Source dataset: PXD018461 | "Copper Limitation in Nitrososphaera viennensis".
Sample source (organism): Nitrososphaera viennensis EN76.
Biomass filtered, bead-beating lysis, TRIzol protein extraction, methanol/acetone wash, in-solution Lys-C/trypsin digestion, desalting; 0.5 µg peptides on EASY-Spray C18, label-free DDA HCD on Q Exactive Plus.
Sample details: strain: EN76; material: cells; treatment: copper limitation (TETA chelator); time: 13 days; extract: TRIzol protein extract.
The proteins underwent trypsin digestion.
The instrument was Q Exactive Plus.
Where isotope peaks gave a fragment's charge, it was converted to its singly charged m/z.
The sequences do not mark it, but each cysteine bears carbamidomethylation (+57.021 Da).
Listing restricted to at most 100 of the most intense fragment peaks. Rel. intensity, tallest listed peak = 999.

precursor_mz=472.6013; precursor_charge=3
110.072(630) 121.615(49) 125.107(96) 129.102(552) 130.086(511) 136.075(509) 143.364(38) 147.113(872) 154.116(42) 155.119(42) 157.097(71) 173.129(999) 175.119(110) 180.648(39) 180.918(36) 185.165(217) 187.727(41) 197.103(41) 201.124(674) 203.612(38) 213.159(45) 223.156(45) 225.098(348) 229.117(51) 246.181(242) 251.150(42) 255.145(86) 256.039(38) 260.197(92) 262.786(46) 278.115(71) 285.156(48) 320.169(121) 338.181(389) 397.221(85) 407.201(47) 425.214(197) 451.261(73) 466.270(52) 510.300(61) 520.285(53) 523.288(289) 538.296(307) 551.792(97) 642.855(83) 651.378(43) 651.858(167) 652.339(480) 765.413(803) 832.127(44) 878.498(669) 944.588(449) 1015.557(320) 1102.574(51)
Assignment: LSLSHLIEGGYVK
Reliability: high
Modified residues: none | Elemental formula: C65H106N16O19 | Mass error: +0.0 ppm | Matched intensity: 83% | Protein: NAD kinase (nadK, A0A060HGP1) | Protein positions: 304-316 | Species: Nitrososphaera viennensis | Observed mass: 1414.782 Da | Order not shown by the fragments: G10-Y11
Fragment assignments: a2 at 173.13; y1 at 147.11; y7 at 765.41; b2 at 201.12; y8 at 878.50; imm. H at 110.07; y1-H2O at 129.10; y1-NH3 at 130.09; imm. Y at 136.08; y6 at 652.34; int. LSH at 338.18; int. SH at 225.10; y9 at 1015.56; b5 at 538.30; y5 at 523.29; y2 at 246.18; int. SLSH at 425.21; y12^2 at 651.86; int. LSH-H2O at 320.17; y10^2 at 551.79; y12-H2O^2 at 642.86; int. GGY at 278.12; a5 at 510.30; b5-H2O at 520.29; y4 at 466.27; y10 at 1102.57; int. HL-CO at 223.16; b6 at 651.38; int. HL at 251.15; int. SH-CO at 197.10